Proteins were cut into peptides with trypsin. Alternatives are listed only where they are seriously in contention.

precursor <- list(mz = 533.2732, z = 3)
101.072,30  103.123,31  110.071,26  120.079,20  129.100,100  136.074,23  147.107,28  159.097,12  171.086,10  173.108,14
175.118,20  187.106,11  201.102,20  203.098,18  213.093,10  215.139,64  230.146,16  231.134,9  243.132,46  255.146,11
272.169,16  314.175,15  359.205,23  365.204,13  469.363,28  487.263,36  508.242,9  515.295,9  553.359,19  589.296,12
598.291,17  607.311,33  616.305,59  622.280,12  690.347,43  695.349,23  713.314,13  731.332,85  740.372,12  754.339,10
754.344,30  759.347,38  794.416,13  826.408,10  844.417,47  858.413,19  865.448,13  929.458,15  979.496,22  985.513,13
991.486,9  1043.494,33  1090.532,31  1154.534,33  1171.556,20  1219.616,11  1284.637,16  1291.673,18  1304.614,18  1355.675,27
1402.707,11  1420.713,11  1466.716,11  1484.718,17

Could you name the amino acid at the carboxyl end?
Lysine, written K.

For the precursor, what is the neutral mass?
Evaluating 3 × (m/z − 1.00728) gives 1596.798 Da.

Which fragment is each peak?
622.280 → y5
759.347 → y6 +H
858.413 → y7 +V
929.458 → y8 +A
1043.494 → y9 +N
1171.556 → y10 +Q
1284.637 → y11 +L
1355.675 → y12 +A
1484.718 → y13 +E
243.132 → b2 +IE
314.175 → b3 +A
695.349 → y6-CH4SO
794.416 → y7-CH4SO
865.448 → y8-CH4SO
979.496 → y9-CH4SO
1154.534 → y10-NH3
1291.673 → y12-CH4SO
1420.713 → y13-CH4SO
1466.716 → y13-H2O
215.139 → a2
101.072 → Imm-Q
110.071 → Imm-H

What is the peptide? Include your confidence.
IEALQNAVHEQAM(+15.99)K (confidence 99%)

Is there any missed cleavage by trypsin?
Zero missed sites.

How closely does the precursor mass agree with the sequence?
The theoretical m/z is 533.2716, which gives an error of +3.0 ppm.

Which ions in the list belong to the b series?
b2 and b3.